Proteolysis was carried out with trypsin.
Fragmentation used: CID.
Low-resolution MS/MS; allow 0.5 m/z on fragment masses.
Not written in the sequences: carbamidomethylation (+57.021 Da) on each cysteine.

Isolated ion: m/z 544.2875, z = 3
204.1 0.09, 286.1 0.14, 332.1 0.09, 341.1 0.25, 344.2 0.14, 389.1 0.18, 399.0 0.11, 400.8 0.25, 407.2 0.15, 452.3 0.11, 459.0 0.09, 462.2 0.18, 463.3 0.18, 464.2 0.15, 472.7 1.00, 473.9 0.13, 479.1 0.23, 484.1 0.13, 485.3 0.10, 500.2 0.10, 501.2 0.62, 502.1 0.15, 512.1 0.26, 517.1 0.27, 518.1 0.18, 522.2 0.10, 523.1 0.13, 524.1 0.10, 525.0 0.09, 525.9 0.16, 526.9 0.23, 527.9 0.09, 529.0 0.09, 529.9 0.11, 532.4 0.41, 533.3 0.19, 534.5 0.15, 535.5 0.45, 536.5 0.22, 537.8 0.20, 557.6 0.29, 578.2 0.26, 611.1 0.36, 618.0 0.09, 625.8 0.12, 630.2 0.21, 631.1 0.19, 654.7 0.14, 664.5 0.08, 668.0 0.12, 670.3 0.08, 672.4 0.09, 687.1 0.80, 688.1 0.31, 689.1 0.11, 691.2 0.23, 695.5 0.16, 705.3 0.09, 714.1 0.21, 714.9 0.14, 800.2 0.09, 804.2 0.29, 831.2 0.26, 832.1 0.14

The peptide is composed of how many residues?
It has 15 residues.

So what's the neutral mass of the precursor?
First m/z − 1.00728, then × 3: 1629.841 Da.

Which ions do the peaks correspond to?
204.1 is y2; 389.1 is y4; 517.1 is y5; 630.2 is y6; 344.2 is y7^2; 800.2 is y8; 400.8 is y8^2; 831.2 is b7; 472.7 is b8^2; 501.2 is b9^2 or y10^2; 687.1 is y7 or y13^2; 832.1 is b7 13C

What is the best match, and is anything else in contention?
QEMELSLIGLQNAGK
Assignment confidence: 0.99
Lower-ranked matches: -

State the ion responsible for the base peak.
m/z 472.7 represents b8^2, namely the first 8 residues (QEMELSLI), charge 2+.

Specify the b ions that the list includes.
b7 and b8.

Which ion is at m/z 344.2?
The ion y7^2 accounts for m/z 344.2: the last 7 residues (GLQNAGK), charge 2+.